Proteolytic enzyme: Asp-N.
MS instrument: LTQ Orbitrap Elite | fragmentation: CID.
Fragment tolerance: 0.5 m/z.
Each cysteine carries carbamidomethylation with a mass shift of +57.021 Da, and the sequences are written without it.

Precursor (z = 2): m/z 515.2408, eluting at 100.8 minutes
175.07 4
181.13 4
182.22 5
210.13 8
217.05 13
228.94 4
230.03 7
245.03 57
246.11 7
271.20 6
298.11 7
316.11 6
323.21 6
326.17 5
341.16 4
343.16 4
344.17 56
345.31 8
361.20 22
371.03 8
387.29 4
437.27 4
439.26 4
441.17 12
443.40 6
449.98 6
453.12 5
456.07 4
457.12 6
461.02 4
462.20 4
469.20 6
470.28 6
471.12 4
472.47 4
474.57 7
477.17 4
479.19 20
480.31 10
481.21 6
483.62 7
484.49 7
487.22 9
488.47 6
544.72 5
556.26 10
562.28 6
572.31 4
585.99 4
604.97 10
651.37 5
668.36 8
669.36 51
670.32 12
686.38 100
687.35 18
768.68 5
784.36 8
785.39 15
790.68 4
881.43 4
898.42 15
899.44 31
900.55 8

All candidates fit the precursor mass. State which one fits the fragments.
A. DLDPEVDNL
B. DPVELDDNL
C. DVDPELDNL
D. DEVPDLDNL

The answer is D.

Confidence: confident, 99%
Peak labels: 217.05 [a2] | 245.03 [b2] | 316.11 [a3] | 326.17 [b3-H2O] | 343.16 [y3-H2O] | 344.17 [b3] | 361.20 [y3] | 441.17 [b4] | 556.26 [b5] | 572.31 [y5-NH3] | 651.37 [b6-H2O] | 668.36 [y6-H2O] | 669.36 [b6] | 670.32 [b6 13C] | 686.38 [y6] | 687.35 [y6 13C] | 784.36 [b7] | 785.39 [y7] | 881.43 [b8-NH3] | 898.42 [b8]